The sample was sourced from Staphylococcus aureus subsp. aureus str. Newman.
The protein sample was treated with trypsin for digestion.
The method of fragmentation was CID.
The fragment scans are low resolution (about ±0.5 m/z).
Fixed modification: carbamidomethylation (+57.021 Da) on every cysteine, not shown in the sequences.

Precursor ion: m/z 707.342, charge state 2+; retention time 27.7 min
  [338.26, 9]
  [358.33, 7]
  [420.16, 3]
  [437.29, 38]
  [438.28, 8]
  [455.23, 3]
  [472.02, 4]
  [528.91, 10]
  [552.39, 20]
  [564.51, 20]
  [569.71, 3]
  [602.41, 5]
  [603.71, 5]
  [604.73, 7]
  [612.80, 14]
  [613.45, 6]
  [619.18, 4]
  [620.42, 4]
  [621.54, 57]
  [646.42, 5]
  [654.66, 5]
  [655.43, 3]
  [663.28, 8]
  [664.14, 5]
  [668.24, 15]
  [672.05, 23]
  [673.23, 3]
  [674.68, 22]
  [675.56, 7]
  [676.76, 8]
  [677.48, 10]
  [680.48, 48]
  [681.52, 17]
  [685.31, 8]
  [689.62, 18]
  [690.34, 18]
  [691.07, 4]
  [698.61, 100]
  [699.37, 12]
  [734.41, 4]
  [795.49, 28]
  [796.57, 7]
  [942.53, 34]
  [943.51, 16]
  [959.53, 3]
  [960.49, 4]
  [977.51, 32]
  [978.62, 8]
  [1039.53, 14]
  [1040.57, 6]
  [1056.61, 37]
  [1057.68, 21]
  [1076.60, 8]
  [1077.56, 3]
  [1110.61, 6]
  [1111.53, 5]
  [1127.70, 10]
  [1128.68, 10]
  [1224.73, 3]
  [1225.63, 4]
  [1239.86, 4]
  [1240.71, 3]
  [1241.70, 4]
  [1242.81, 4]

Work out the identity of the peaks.
698.61 p-H2O²⁺, 621.54 y10²⁺, 680.48 y5, 437.29 y3, 1056.61 y8, 942.53 y7, 977.51 b9, 795.49 y6, 672.05 y11²⁺, 1057.68 y8 13C, 564.51 y9²⁺, 552.39 y4, 681.52 y5 13C, 943.51 y7 13C, 1039.53 y8-NH3, 528.91 y8²⁺, 1127.70 y9, 338.26 y2, 1076.60 b10, 978.62 b9 13C, 438.28 y3 13C, 358.33 b4, 796.57 y6 13C, 1040.57 y8-NH3 13C, 1110.61 y9-NH3, 602.41 b6-NH3, 1111.53 y9-NH3 13C, 960.49 b9-NH3, 1241.70 y10, 734.41 b7, 1224.73 y10-NH3, 1077.56 b10 13C, 959.53 b9-H2O, 455.23 b5-NH3

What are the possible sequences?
{"ATNANFDKDVYR": "near certain, 99%"}

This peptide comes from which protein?
Phosphoribosylaminoimidazole-succinocarboxamide synthase (purC, A6QFS5), residues 202 to 213.